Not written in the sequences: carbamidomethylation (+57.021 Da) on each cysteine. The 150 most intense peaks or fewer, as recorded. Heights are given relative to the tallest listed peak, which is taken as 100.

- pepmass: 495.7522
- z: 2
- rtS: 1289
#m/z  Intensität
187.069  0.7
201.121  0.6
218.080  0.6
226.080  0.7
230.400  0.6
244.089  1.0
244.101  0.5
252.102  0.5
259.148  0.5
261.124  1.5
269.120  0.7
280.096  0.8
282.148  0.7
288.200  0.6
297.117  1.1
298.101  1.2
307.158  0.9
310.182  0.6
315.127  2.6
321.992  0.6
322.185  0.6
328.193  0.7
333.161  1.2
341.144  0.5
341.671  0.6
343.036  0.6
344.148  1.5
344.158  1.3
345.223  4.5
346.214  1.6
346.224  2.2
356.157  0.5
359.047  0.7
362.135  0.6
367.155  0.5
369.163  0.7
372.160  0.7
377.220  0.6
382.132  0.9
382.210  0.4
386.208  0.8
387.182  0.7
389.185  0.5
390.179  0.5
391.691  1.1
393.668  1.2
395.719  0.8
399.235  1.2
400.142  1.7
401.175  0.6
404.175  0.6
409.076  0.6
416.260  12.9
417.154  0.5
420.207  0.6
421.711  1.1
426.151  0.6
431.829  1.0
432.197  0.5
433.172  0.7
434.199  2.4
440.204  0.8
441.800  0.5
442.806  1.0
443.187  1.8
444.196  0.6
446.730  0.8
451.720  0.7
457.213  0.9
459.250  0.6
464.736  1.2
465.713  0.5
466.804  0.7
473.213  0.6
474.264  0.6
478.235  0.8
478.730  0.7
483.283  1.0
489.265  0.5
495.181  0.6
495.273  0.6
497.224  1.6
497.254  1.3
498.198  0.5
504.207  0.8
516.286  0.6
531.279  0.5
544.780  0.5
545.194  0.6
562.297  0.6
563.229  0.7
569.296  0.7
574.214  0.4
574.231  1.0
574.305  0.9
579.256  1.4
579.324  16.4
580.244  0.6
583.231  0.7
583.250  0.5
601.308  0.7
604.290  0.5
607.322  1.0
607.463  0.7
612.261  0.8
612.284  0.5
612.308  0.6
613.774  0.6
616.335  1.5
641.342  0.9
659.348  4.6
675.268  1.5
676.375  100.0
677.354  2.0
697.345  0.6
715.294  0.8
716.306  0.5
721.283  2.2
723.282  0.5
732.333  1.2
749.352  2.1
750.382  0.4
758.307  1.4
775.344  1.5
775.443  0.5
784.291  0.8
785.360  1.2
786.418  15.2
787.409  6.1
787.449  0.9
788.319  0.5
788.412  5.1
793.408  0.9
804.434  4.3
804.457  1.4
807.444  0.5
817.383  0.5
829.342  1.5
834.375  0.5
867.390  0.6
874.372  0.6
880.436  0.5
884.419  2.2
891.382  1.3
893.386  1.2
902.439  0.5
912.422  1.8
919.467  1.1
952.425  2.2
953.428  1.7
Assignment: ADQPYAGLR (99%)
PTMs: none | Calculated monoisotopic mass: 989.4930 Da | Precursor mass error: -3.2 ppm | From protein: HesB protein family (CCNA_01934, A0A0H3C942) | Position in protein: 37-45 | Taxon: Caulobacter vibrioides | Order taken from the database: L8-R9
Fragment annotation:
676.375,y6
579.324,y5
416.260,y4
787.409,y7-NH3
788.412,y7-NH3 iso1
659.348,y6-NH3
345.223,y3
804.434,y7
315.127,b3
346.224,y3 iso1
261.124,PY internal
399.235,y4-NH3
298.101,b3-NH3
919.467,y8
297.117,b3-H2O
504.207,DQPY internal
187.069,b2
451.720,y8-NH3(2+)
328.193,y3-NH3
288.200,y2
562.297,y5-NH3
341.144,DQP internal
902.439,y8-NH3

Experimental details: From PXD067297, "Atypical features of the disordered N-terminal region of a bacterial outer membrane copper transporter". Sample source (organism): Caulobacter vibrioides NA1000. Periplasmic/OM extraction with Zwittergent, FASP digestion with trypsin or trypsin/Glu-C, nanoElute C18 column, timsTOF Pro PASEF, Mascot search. Conditions of this sample: strain: NA1000; medium: PYE. Cleaved with trypsin. Instrument = timsTOF Pro.